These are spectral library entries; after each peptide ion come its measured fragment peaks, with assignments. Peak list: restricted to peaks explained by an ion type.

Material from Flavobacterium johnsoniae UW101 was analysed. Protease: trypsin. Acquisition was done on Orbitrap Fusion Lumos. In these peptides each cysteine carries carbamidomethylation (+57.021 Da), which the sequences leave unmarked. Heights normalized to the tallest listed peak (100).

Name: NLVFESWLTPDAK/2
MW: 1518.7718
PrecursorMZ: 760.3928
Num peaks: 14
129.102 13 y_1-H2O
200.139 100 a_2
218.150 29 y_2
228.134 63 b_2
274.120 21 int(SW)
327.203 54 b_3
430.230 98 y_4
531.276 41 y_5
644.360 22 y_6
830.433 16 y_7
917.474 31 y_8
1046.518 16 y_9
1047.520 16 y_9 iso1
1193.586 48 y_10
Estimated confidence: 0.99

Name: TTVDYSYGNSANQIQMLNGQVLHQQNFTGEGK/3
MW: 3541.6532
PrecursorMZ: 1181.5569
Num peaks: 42
175.107 52 a_2
185.092 79 b_2-H2O
203.103 89 b_2
204.134 58 y_2
215.102 16 int(VD)
242.150 18 int(QI)
243.109 29 int(NQ)
251.102 39 int(YS)
279.099 19 int(DY)
284.160 46 b_3-H2O
315.167 19 y_3-H2O
316.150 41 y_3-NH3
333.177 15 y_3
390.199 59 y_4
399.189 23 b_4-H2O
401.179 18 int(SANQ)
417.199 55 b_4
491.247 55 y_5
562.251 15 b_5-H2O
638.315 32 y_6
752.355 34 y_7
771.888 14 y_14++
772.385 24 y_14++ iso1
828.910 14 y_15++
829.405 22 y_15++ iso1
829.901 30 y_15++ iso2
863.392 32 y_8-NH3
880.417 41 y_8
950.975 16 y_17++
990.463 22 y_9-H2O
991.454 44 y_9-NH3
1006.487 15 y_18-NH3++
1006.991 31 y_18-NH3++ iso1
1008.475 64 y_9
1145.534 100 y_10
1258.617 64 y_11
1271.627 15 y_23++
1525.736 15 y_14-NH3
1542.760 67 y_14
1656.805 25 y_15
1769.900 19 y_16
1770.892 27 y_16 iso1
Estimated confidence: 0.99

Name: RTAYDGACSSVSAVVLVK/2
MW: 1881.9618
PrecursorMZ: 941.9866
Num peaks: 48
185.164 15 int(VL-CO)
199.143 6 int(VV)
213.160 21 int(VL)
246.181 62 y_2
258.144 9 int(VSA)
312.230 8 int(VVL)
329.194 6 b_3
359.265 42 y_3
458.334 23 y_4
492.255 9 b_4
526.218 30 b_10-H2O++
535.223 7 b_10++
557.403 6 y_5
575.751 48 b_11-H2O++
584.755 8 b_11++
607.283 89 b_5
619.267 69 b_12-H2O++
628.273 34 b_12++
654.785 68 b_13-H2O++
663.791 36 b_13++
704.320 8 b_14-H2O++
704.820 9 b_14-H2O++ iso1
713.325 26 b_14++
713.827 32 b_14++ iso1
715.473 10 y_7
735.342 27 b_7
895.373 22 b_8
933.474 7 p-NH3++
982.408 18 b_9
1051.425 29 b_10-H2O
1069.436 32 b_10
1140.515 12 a_11
1168.503 31 b_11
1237.524 15 b_12-H2O
1255.534 16 b_12
1276.690 16 y_13
1298.580 18 a_13
1309.555 6 b_13-NH3
1326.572 100 b_13
1397.646 35 a_14
1408.610 7 b_14-NH3
1425.642 93 b_14
1496.716 35 a_15
1524.709 54 b_15
1609.793 26 a_16
1637.792 41 b_16
1708.873 10 a_17
1736.855 11 b_17
Estimated confidence: 0.99

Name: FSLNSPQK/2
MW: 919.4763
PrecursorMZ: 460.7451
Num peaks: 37
101.071 2 imm(Q)
120.080 100 imm(F)
129.102 4 y_1-H2O
130.086 2 y_1-NH3
147.113 4 y_1
173.128 4 int(SL-CO)
183.113 1 int(SL-H2O)
185.092 1 int(SP)
201.123 2 int(SL)
202.082 1 int(NS)
207.113 32 a_2
217.097 4 b_2-H2O
226.119 13 int(PQ)
228.134 2 int(LN)
235.108 13 b_2
257.161 2 y_2-H2O
258.145 4 y_2-NH3
275.172 3 y_2
295.140 2 int(SPQ-H2O)
299.135 1 int(NSP)
313.151 2 int(SPQ)
315.166 2 int(SLN)
330.181 3 b_3-H2O
354.214 4 y_3-H2O
355.197 2 y_3-NH3
372.224 42 y_3
402.199 2 int(SLNS)
441.246 4 y_4-H2O
555.288 3 y_5-H2O
556.273 6 y_5-NH3
573.299 26 y_5
668.372 2 y_6-H2O
669.359 3 y_6-NH3
686.383 36 y_6
755.403 6 y_7-H2O
756.395 5 y_7-NH3
773.414 58 y_7
Estimated confidence: 0.99

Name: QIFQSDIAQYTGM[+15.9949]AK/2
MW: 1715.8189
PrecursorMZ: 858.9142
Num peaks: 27
214.154 100 a_2
224.138 17 b_2-H2O
242.149 32 b_2
276.134 43 int(FQ)
358.208 14 y_4-CH4SO
372.193 12 b_3-NH3
389.219 19 b_3
422.204 19 y_4
459.257 15 y_5-CH4SO
478.194 10 int(FQSD)
523.253 14 y_5
622.316 11 y_6-CH4SO
686.316 24 y_6
797.353 12 y_7-NH3
814.376 24 y_7
821.414 40 y_8-CH4SO
849.907 13 p-H2O++
885.413 47 y_8
934.495 15 y_9-CH4SO
998.494 12 y_9
1049.519 13 y_10-CH4SO
1136.550 25 y_11-CH4SO
1200.550 38 y_11
1311.595 10 y_12-NH3
1328.619 12 y_12
1411.677 17 y_13-CH4SO
1412.689 21 y_13-CH4SO iso1
Estimated confidence: 0.99

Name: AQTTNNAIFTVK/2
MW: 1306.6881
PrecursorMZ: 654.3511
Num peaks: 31
120.081 7 imm(F)
129.102 20 y_1-H2O
130.086 15 y_1-NH3
147.113 35 y_1
172.108 9 a_2
175.108 5 int(TT-CO)
183.076 64 b_2-NH3
185.092 14 int(TT-H2O)
200.103 100 b_2
203.103 10 int(TT)
228.171 5 y_2-H2O
246.181 22 y_2
283.140 7 b_3-H2O
284.125 9 b_3-NH3
300.130 5 int(NNA)
301.151 16 b_3
347.229 34 y_3
384.188 5 b_4-H2O
476.288 9 y_4-H2O
494.298 72 y_4
607.382 30 y_5
610.322 11 y_11-NH3++
613.259 5 b_6-NH3
678.419 30 y_6
792.462 14 y_7
889.476 7 y_8-NH3
906.504 26 y_8
990.533 5 y_9-NH3
1007.551 29 y_9
1091.576 14 y_10-NH3
1108.599 55 y_10
Estimated confidence: 0.99